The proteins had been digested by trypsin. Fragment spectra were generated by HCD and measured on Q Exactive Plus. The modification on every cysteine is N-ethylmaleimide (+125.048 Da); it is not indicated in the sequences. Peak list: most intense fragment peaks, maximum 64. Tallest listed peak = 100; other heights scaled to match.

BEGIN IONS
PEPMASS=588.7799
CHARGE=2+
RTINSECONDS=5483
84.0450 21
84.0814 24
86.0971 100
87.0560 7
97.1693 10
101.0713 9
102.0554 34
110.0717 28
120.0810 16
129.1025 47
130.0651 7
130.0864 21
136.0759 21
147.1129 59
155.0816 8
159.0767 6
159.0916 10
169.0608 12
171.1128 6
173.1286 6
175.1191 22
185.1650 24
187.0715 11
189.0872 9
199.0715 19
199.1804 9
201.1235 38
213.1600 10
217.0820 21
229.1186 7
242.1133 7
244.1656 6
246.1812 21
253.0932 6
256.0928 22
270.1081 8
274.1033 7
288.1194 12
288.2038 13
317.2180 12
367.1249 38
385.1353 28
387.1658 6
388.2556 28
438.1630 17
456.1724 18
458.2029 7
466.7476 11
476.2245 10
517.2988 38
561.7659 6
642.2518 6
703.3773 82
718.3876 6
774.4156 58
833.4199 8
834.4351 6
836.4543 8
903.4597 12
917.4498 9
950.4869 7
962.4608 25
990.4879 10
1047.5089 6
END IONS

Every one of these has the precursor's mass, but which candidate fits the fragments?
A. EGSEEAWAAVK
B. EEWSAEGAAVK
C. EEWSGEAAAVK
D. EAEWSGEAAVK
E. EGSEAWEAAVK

E - EGSEAWEAAVK. Matched b and y ions by option: 10 for A, 5 for B, 5 for C, 6 for D and 12 for E.

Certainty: 0.99
Explained peaks:
| m/z | ion |
|---|---|
| 147.1129 | y(1) |
| 246.1812 | y(2) |
| 317.2180 | y(3) |
| 388.2556 | y(4) |
| 517.2988 | y(5) |
| 703.3773 | y(6) |
| 774.4156 | y(7) |
| 903.4597 | y(8) |
| 990.4879 | y(9) |
| 1047.5089 | y(10) |
| 187.0715 | b(2) |
| 274.1033 | b(3) |
| 129.1025 | y(1)-H2O |
| 130.0864 | y(1)-NH3 |
| 169.0608 | b(2)-H2O |
| 256.0928 | b(3)-H2O |
| 385.1353 | b(4)-H2O |
| 456.1724 | b(5)-H2O |
| 642.2518 | b(6)-H2O |
| 102.0554 | a(1) |
| 159.0767 | a(2) |
| 171.1128 | AV internal |
| 189.0872 | SE-CO internal |
| 199.0715 | SE-H2O internal |
| 217.0820 | SE internal |
| 270.1081 | SEA-H2O internal |
| 288.1194 | SEA internal |
| 387.1658 | EAW internal |
| 458.2029 | AWEA internal |
| 84.0450 | Imm-E-H2O |
| 84.0814 | Imm-K-NH3 |
| 159.0916 | Imm-W |